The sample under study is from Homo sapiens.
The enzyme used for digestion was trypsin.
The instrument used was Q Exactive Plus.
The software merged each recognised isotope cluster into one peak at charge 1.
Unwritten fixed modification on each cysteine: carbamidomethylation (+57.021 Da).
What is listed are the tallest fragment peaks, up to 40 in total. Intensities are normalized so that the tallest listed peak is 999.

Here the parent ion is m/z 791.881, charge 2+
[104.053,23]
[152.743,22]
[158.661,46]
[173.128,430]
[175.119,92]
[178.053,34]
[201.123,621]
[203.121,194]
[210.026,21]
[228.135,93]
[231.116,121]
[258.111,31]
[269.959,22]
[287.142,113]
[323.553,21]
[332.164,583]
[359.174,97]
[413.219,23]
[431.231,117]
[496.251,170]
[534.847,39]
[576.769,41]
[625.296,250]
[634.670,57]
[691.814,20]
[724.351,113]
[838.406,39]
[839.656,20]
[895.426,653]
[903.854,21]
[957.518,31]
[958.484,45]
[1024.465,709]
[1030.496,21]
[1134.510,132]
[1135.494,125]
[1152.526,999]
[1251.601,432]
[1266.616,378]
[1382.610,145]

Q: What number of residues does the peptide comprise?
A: It has 14 residues.

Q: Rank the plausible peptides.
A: {"TVMVQEGNVESAYR": "99%"}

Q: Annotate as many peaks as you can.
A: 175.119 is y1+ | 496.251 is y4+ | 625.296 is y5+ | 724.351 is y6+ | 838.406 is y7+ | 895.426 is y8+ | 1024.465 is y9+ | 1152.526 is y10+ | 576.769 is y10++ | 1251.601 is y11+ | 691.814 is y12++ | 201.123 is b2+ | 332.164 is b3+ | 431.231 is b4+ | 1134.510 is y10-H2O+ | 1135.494 is y10-NH3+ | 413.219 is b4-H2O+ | 173.128 is a2+ | 203.121 is int. VM-CO | 228.135 is int. VQ | 231.116 is int. VM | 359.174 is int. MVQ | 104.053 is immonium M